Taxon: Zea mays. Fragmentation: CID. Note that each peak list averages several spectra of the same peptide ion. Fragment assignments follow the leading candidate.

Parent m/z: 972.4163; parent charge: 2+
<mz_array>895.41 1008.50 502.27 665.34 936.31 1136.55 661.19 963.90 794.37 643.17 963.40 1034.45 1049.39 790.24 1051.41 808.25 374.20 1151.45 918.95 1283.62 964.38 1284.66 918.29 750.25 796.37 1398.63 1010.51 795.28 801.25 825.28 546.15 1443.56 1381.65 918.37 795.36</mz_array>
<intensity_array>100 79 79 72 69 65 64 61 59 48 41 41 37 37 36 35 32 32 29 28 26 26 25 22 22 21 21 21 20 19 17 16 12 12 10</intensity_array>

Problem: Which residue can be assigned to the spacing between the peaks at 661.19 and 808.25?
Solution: Peak-to-peak difference 147.06; matches phenylalanine (F), residue mass 147.07.

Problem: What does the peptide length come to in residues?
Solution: 16 residues long.

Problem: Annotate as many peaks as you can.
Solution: 374.20 -> y3, 502.27 -> y4, 546.15 -> b5, 643.17 -> b6-H2O, 661.19 -> b6, 665.34 -> y5, 790.24 -> b7-H2O, 794.37 -> y6, 808.25 -> b7, 895.41 -> y7, 918.29 -> b8-H2O, 936.31 -> b8, 963.40 -> p-H2O++, 963.90 -> p-NH3++, 1008.50 -> y8, 1049.39 -> b9, 1136.55 -> y9, 1283.62 -> y10, 1398.63 -> y11

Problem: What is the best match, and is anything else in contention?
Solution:
- GEDDEDFQITEYQAQR | 99%

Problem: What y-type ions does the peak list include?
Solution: y3, y4, y5, y6, y7, y8, y9, y10 and y11.

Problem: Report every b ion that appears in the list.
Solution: b5, b6, b7, b8 and b9.

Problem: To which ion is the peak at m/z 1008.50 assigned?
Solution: The signal at m/z 1008.50 is annotated y8: the last 8 residues (ITEYQAQR), charge 1+.